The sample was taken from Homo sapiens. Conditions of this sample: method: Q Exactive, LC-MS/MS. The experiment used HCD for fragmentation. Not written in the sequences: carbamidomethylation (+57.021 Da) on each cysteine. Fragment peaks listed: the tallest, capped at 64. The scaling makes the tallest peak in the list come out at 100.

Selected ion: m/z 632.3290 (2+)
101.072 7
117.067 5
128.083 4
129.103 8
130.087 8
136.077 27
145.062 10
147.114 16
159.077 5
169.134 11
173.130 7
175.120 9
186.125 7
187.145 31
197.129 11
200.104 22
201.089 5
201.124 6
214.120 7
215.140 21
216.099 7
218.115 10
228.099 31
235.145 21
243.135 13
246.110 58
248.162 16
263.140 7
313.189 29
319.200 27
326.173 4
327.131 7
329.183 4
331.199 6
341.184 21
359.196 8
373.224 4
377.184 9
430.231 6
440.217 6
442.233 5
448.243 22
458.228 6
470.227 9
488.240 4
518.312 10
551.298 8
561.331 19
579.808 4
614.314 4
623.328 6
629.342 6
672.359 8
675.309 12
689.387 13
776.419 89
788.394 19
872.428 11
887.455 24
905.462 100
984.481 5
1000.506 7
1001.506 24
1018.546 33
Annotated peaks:
| m/z | ion |
|---|---|
| 147.114 | y1 |
| 248.162 | y2 |
| 319.200 | y3 |
| 448.243 | y4 |
| 561.331 | y5 |
| 689.387 | y6 |
| 776.419 | y7 |
| 905.462 | y8 |
| 1018.546 | y9 |
| 145.062 | b2 |
| 246.110 | b3 |
| 359.196 | b4 |
| 488.240 | b5 |
| 129.103 | y1-18 |
| 130.087 | y1-17 |
| 430.231 | y4-18 |
| 672.359 | y6-17 |
| 887.455 | y8-18 |
| 551.298 | y10-18^2 |
| 579.808 | y11-18^2 |
| 228.099 | b3-18 |
| 341.184 | b4-18 |
| 470.227 | b5-18 |
| 117.067 | a2 |
| 218.115 | a3 |
| 331.199 | a4 |
| 623.328 | p-18^2 |
| 159.077 | int(GT) |
| 187.145 | int(TL-28) |
| 197.129 | int(TL-18) |
| 201.089 | int(EA) |
| 215.140 | int(TL) |
| 216.099 | int(SQ) |
| 243.135 | int(LE) |
| 329.183 | int(SQL) |
| 442.233 | int(QLEA) |
| 458.228 | int(LESQ) |
| 101.072 | imm. Q |
Likeliest peptide: SGTLESQLEATK
Confidence: near certain
Chemical formula: C52H90N14O22
Calculated monoisotopic mass: 1262.6354 Da
Precursor error: +6.4 ppm
Intensity explained: 71%
Bonds covered: 10 of 11